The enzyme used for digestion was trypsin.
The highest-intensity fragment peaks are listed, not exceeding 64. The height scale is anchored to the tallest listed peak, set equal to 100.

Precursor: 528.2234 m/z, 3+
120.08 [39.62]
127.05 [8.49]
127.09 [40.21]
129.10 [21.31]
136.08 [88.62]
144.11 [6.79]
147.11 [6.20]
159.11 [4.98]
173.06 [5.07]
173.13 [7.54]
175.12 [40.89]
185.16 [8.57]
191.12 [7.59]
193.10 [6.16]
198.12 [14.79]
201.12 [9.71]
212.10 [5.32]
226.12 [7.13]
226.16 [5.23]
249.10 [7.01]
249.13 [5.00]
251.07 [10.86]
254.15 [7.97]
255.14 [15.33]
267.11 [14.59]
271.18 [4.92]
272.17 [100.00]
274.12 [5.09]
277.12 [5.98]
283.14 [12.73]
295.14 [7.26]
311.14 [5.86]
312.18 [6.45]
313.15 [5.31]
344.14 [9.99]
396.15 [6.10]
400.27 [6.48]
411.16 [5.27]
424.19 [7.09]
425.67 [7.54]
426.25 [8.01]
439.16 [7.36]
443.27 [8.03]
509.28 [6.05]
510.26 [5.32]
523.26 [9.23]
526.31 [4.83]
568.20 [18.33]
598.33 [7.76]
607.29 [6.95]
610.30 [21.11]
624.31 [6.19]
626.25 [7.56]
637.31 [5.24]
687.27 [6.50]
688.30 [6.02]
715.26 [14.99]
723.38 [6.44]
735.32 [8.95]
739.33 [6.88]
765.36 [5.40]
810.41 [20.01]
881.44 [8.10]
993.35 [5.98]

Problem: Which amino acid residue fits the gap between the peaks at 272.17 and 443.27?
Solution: A gap of 171.10 fits lysine (K) with carbamylation, residue mass 171.10.

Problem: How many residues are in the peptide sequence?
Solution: Its length is 12 residues.

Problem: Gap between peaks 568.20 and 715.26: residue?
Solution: For a gap of 147.06, the match is phenylalanine (F), with residue mass 147.07.

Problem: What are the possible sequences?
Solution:
#1 GDEHEFYDM[Oxidation]K[Carbamyl]PR (0.90)

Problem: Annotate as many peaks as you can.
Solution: immonium F 120.08 | immonium Y 136.08 | b2 173.06 | y1 175.12 | internal EH-H2O 249.10 | y2-NH3 255.14 | internal EH 267.11 | y2 272.17 | internal FY-CO 283.14 | internal FY 311.14 | internal EHE 396.15 | a4 411.16 | y3-NH3 426.25 | b4 439.16 | y3 443.27 | y4-CH4SO 526.31 | b5 568.20 | a6 687.27 | y5-NH3 688.30 | b6 715.26 | b8 993.35

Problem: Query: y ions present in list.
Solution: y1, y2 and y3.

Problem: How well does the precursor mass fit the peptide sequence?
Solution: The m/z calculates to 528.2245, so the error is -2.2 ppm.

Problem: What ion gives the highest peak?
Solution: The signal at m/z 272.17 corresponds to y2, namely the last 2 residues (PR), charge 1+.